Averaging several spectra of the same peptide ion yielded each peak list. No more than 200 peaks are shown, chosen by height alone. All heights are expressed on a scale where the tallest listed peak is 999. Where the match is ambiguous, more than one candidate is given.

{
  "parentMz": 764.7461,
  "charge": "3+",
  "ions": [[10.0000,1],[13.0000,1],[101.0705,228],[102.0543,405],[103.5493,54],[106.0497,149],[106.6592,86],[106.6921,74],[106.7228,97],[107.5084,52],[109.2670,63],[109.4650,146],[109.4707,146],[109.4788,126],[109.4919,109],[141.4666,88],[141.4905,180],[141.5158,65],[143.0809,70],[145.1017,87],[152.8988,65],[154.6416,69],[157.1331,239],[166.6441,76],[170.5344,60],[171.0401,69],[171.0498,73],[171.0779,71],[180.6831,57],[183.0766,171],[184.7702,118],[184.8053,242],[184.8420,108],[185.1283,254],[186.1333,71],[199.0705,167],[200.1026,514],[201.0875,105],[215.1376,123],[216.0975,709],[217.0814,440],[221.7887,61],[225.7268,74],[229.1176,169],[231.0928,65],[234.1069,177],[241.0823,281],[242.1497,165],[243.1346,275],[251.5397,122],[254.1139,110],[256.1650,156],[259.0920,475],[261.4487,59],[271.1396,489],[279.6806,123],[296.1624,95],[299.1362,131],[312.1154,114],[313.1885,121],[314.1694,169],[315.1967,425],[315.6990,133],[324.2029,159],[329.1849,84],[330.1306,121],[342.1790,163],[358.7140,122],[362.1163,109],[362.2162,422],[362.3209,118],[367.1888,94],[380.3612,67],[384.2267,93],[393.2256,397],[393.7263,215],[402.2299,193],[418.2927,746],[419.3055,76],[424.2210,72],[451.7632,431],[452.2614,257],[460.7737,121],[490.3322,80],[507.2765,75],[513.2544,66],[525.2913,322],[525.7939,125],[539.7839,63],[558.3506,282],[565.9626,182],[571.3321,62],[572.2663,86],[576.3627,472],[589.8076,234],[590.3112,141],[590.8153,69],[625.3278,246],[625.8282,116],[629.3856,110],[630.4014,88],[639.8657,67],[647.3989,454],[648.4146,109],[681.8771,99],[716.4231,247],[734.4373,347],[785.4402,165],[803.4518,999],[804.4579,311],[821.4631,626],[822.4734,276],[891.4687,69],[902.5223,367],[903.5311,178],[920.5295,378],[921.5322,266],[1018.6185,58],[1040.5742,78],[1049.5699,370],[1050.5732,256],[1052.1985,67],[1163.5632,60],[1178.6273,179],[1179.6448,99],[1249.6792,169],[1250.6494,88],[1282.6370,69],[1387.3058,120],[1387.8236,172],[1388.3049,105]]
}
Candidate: (itraq8)-LASASSVEEALEIAQAALQS - almost certain, 99%
PTMs: an iTRAQ 8-plex tag on the N-terminus; Chemical formula: C91[13C]7H166N25[15N]O36; Calculated mass: 2291.2163 Da; Cleavages seen: 10 of 19; Protein: Monodehydroascorbate reductase, chloroplastic/mitochondrial (MDAR5, P92947); Position in protein: 474-493; Order taken from the database: A2-S3, A10-L18
Fragment annotation: 101.0705 imm. Q, 102.0543 imm. E, 106.0497 y1, 216.0975 y2-H2O, 217.0814 y2-NH3, 234.1069 y2, 256.1650 internal AAL, 271.1396 internal AQA, 296.1624 internal EAL-H2O, 312.1154 internal EEA-H2O, 313.1885 internal IAQ, 314.1694 internal EAL, 329.1849 y3-H2O, 330.1306 internal EEA, 342.1790 internal AQAA, 384.2267 internal IAQA, 418.2927 b1, 558.3506 b3-H2O, 576.3627 b3, 629.3856 b4-H2O, 647.3989 b4, 716.4231 b5-H2O, 734.4373 b5, 803.4518 b6-H2O, 804.4579 b6-H2O 13C, 821.4631 b6, 822.4734 b6 13C, 902.5223 b7-H2O, 903.5311 b7-H2O 13C, 920.5295 b7, 921.5322 b7 13C, 1049.5699 b8, 1050.5732 b8 13C, 1178.6273 b9, 1179.6448 b9 13C

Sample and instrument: The sample was obtained from Arabidopsis thaliana. Fragmented using HCD.